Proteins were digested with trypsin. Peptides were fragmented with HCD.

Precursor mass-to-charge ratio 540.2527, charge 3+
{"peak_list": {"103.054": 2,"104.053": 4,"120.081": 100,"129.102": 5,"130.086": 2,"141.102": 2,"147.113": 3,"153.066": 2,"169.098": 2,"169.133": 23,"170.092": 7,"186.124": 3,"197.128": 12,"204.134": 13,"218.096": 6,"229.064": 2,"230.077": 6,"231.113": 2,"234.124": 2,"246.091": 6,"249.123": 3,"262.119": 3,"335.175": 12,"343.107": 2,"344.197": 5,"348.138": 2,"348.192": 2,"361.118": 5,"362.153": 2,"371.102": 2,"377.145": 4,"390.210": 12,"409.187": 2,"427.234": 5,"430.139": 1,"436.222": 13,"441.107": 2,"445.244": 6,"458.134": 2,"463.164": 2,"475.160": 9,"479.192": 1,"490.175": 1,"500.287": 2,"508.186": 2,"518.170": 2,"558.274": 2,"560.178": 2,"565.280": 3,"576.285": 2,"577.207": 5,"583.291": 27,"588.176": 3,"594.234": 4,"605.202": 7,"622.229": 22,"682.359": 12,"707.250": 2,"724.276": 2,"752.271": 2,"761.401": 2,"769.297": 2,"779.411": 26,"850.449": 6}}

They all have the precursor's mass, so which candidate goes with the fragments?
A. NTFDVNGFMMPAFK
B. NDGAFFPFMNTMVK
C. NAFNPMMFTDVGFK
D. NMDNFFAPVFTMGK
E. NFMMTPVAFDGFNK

Answer: D (NMDNFFAPVFTMGK). Count the b and y ions that match: 2 for A, 2 for B, 1 for C, 14 for D and 2 for E.

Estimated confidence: 0.99
Identified fragments: [(147.113, "y1"), (204.134, "y2"), (335.175, "y3"), (436.222, "y4"), (583.291, "y5"), (682.359, "y6"), (779.411, "y7"), (390.210, "y7++"), (850.449, "y8"), (246.091, "b2"), (361.118, "b3"), (475.160, "b4"), (622.229, "b5"), (769.297, "b6"), (129.102, "y1-H2O"), (130.086, "y1-NH3"), (186.124, "y2-H2O"), (565.280, "y5-H2O"), (761.401, "y7-H2O"), (229.064, "b2-NH3"), (343.107, "b3-H2O"), (458.134, "b4-NH3"), (605.202, "b5-NH3"), (752.271, "b6-NH3"), (218.096, "a2"), (594.234, "a5"), (141.102, "internal AP-CO"), (169.098, "internal AP"), (169.133, "internal PV-CO"), (197.128, "internal PV"), (230.077, "internal DN"), (231.113, "internal FT-H2O"), (234.124, "internal NF-CO"), (249.123, "internal FT"), (262.119, "internal NF"), (344.197, "internal PVF"), (348.192, "internal VFT"), (377.145, "internal DNF"), (409.187, "internal NFF"), (445.244, "internal PVFT"), (508.186, "internal MDNF"), (576.285, "internal PVFTM"), (104.053, "immonium M"), (120.081, "immonium F")]